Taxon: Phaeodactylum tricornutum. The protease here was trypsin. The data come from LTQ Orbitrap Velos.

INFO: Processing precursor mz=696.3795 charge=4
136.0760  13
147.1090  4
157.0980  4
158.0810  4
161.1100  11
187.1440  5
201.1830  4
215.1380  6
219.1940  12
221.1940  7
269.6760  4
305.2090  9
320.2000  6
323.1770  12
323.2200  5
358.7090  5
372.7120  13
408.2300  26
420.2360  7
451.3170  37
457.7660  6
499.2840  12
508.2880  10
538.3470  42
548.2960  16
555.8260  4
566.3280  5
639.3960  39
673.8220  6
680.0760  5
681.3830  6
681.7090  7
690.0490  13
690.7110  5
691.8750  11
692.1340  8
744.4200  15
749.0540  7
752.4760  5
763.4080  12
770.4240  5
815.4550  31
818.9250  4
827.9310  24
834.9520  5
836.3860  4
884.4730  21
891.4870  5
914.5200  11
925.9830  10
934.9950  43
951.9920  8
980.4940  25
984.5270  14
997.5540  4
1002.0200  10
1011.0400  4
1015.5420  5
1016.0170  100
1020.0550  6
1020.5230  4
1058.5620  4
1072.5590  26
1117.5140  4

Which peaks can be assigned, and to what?
  451.3170 y1
  538.3470 y2
  269.6760 y2++
  639.3960 y3
  320.2000 y3++
  752.4760 y4
  763.4080 y12++
  827.9310 y13++
  884.4730 y14++
  934.9950 y15++
  984.5270 y16++
  1020.0550 y17++
  420.2360 b1
  548.2960 b3
  744.4200 b5
  815.4550 b6
  914.5200 b7
  951.9920 b16++
  980.4940 b17++
  1016.0170 b18++
  1072.5590 b19++
  818.9250 y13-H2O++
  925.9830 y15-H2O++
  1011.0400 y17-H2O++
  997.5540 b8-H2O
  691.8750 parent-H2O++++
  692.1340 parent-NH3++++
  187.1440 int TI-CO
  215.1380 int TI
  305.2090 intact tag

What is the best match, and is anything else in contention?
* [+304.2054]-N[+0.9840]AGPVAVTIETTRGDDGALTSK[+304.2054] (high)

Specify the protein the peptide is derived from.
Uncharacterized protein (PHATRDRAFT_50236, B7GDE6), residues 31 to 52.

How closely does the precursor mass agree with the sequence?
Theoretical m/z 696.3815; mass error -2.9 ppm.